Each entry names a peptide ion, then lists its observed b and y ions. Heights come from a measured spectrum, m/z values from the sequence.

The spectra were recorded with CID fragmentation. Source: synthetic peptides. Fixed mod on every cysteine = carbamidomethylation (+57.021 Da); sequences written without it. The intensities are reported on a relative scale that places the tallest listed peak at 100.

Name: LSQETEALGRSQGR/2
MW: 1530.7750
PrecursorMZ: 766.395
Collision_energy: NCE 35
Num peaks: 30
232.140 5 y2
329.182 2 b3
360.199 5 y3
387.222 3 y7²⁺
422.741 49 y8²⁺
447.231 33 y4
458.225 6 b4
487.262 9 y9²⁺
537.786 100 y10²⁺
543.283 6 b10²⁺
559.272 5 b5
602.307 8 y11²⁺
603.332 4 y5
650.828 3 b12²⁺
660.354 12 y6
666.337 14 y12²⁺
679.339 5 b13²⁺
688.315 16 b6
709.853 15 y13²⁺
759.352 9 b7
773.438 1 y7
844.475 28 y8
872.436 4 b8
929.457 2 b9
973.517 5 y9
1074.565 3 y10
1085.559 21 b10
1172.591 6 b11
1300.649 9 b12
1357.671 18 b13

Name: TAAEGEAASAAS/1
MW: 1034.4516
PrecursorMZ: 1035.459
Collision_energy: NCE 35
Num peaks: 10
559.236 2 b6
606.273 1 y7
630.273 6 b7
663.294 3 y8
701.310 18 b8
788.342 11 b9
792.337 3 y9
859.379 47 b10
863.374 4 y10
930.416 100 b11

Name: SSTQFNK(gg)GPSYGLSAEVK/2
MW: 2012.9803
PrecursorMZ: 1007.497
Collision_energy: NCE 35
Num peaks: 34
375.224 3 y3
404.178 1 b4
446.261 5 y4
533.293 16 y5
551.246 5 b5
646.377 6 y6
665.289 5 b6
675.357 3 y12²⁺
703.398 33 y7
732.378 3 y13²⁺
805.912 7 y14²⁺
820.389 2 b15²⁺
866.462 14 y8
869.942 8 y15²⁺
884.910 3 b16²⁺
907.427 40 b7
920.465 12 y16²⁺
934.445 5 b17²⁺
953.494 3 y9
963.981 1 y17²⁺
964.448 18 b8
1050.547 46 y10
1107.568 100 y11
1148.533 3 b10
1311.596 11 b11
1349.706 19 y12
1368.618 3 b12
1463.749 22 y13
1481.702 8 b13
1568.734 3 b14
1610.817 8 y14
1639.771 3 b15
1768.814 6 b16
1867.882 2 b17

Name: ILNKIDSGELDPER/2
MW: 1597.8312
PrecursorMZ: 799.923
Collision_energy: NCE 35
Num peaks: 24
341.218 6 b3
401.214 100 y3
451.714 2 y8²⁺
469.313 12 b4
516.241 11 y4
565.770 8 y10²⁺
582.397 29 b5
629.325 21 y5
686.839 45 y12²⁺
697.424 26 b6
743.381 15 y13²⁺
758.368 5 y6
784.456 6 b7
815.389 13 y7
841.478 2 b8
902.421 43 y8
970.520 9 b9
1017.448 83 y9
1083.604 9 b10
1130.532 61 y10
1198.631 87 b11
1258.627 7 y11
1372.670 6 y12
1424.727 4 b13

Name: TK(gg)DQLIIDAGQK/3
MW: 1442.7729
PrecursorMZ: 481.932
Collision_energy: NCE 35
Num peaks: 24
202.119 4 y4²⁺
230.114 2 b3²⁺
316.174 25 y6²⁺
332.193 5 y3
344.193 1 b2
350.685 15 b5²⁺
372.716 25 y7²⁺
403.230 7 y4
407.227 97 b6²⁺
429.258 4 y8²⁺
459.220 2 b3
463.769 37 b7²⁺
518.257 29 y5
521.282 3 b8²⁺
550.801 1 y10²⁺
556.801 9 b9²⁺
585.312 2 b10²⁺
587.278 5 b4
631.341 100 y6
649.341 6 b11²⁺
671.870 6 y11²⁺
700.362 46 b5
744.425 14 y7
813.446 17 b6

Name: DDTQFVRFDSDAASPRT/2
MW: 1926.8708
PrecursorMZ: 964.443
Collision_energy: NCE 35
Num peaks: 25
373.219 2 y3
460.167 2 b4
531.289 2 y5
602.326 53 y6
607.236 1 b5
706.304 1 b6
717.353 2 y7
734.863 2 y13²⁺
778.337 1 b14²⁺
798.892 25 y14²⁺
804.385 31 y8
826.863 1 b15²⁺
849.416 100 y15²⁺
862.405 2 b7
904.914 11 b16²⁺
906.929 39 y16²⁺
919.412 6 y9
1009.474 4 b8
1066.480 5 y10
1124.501 25 b9
1211.533 4 b10
1326.560 40 b11
1397.597 1 b12
1468.718 3 y13
1555.666 4 b14

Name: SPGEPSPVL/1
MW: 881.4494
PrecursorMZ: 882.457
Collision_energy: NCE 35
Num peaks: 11
328.223 34 y3
371.156 10 b4
415.255 5 y4
468.209 7 b5
512.308 100 y5
555.241 22 b6
641.350 2 y6
652.294 1 b7
698.372 11 y7
751.362 51 b8
795.425 9 y8